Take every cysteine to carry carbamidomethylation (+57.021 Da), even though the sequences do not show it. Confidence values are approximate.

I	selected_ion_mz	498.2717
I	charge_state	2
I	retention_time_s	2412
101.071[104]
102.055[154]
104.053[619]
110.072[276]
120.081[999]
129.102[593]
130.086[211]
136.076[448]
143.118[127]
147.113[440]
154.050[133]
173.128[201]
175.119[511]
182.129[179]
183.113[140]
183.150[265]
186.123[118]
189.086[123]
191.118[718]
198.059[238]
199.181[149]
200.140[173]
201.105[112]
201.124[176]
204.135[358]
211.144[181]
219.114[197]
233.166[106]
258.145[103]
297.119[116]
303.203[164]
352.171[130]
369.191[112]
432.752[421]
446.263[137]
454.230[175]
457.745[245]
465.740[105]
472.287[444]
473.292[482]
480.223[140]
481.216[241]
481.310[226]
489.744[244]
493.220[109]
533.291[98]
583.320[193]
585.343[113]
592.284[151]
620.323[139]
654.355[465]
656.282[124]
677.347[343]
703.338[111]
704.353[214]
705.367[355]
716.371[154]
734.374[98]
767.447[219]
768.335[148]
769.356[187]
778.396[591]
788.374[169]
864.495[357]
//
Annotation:
147.113,y1 +K
446.263,y4 +GIE
583.320,y5 +H
654.355,y6 +A
767.447,y7 +I
864.495,y8 +P
432.752,y8²⁺
129.102,y1-H2O
130.086,y1-NH3
258.145,y2-H2O
201.105,a2
102.055,immonium E
104.053,immonium M
110.072,immonium H
Putative peptide: MPIAHGIEK
Estimated probability: 0.99
Mods: none; Calculated mass: 994.5270 Da; Matched intensity: 27%; Bond coverage: 6 of 8; Observed mass: 994.529 Da; Residues whose order the peaks leave open: G6-E8

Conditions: Proteolysis: trypsin. Note that fragmentation was by HCD.